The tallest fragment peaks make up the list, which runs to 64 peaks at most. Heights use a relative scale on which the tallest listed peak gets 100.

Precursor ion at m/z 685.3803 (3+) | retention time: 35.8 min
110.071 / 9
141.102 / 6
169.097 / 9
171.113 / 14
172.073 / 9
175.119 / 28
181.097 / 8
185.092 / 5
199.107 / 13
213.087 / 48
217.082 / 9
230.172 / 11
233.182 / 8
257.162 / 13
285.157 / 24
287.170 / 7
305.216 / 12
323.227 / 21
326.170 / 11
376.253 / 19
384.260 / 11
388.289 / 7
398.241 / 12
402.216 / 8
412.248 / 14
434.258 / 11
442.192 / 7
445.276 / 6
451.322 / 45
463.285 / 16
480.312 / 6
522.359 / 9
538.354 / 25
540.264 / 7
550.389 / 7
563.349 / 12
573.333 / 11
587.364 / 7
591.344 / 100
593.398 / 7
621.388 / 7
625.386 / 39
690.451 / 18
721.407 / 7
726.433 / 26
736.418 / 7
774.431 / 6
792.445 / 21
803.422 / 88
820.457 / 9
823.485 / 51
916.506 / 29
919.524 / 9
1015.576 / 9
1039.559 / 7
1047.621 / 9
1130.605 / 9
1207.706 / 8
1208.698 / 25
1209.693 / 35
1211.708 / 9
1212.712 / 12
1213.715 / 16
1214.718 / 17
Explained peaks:
- y1, 451.322
- y2, 538.354
- y3, 625.386
- y4, 726.433
- y5, 823.485
- y5++, 412.248
- y7, 1039.559
- b1, 376.253
- b2, 463.285
- b3, 591.344
- b5, 803.422
- b6, 916.506
- b7, 1015.576
- b8, 1130.605
- b2-H2O, 445.276
- b3-H2O, 573.333
- a3, 563.349
- internal TP-CO, 171.113
- internal TP-H2O, 181.097
- internal PD-CO, 185.092
- internal TP, 199.107
- internal PD, 213.087
- internal DT, 217.082
- internal PDL, 326.170
- internal PDLVD, 540.264
- tag ion, 305.216
Interpretation: (tmtpro)-ASQPDLVDTPTSSK(tmtpro)
Estimated probability: 99%
Molecular formula: C76[13C]14H150N18[15N]4O31
Theoretical neutral mass: 2053.1188 Da
Precursor error: +0.1 ppm
Backbone bonds with an ion: 12 of 13
Measured neutral mass: 2053.119 Da
Stretches of unproven order: P4-D5

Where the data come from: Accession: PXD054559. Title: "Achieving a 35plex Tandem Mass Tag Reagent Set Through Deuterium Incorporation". Sample species: Homo sapiens. Conditions of this sample: material: cells. The digesting enzyme was trypsin. Precursors were fragmented using HCD.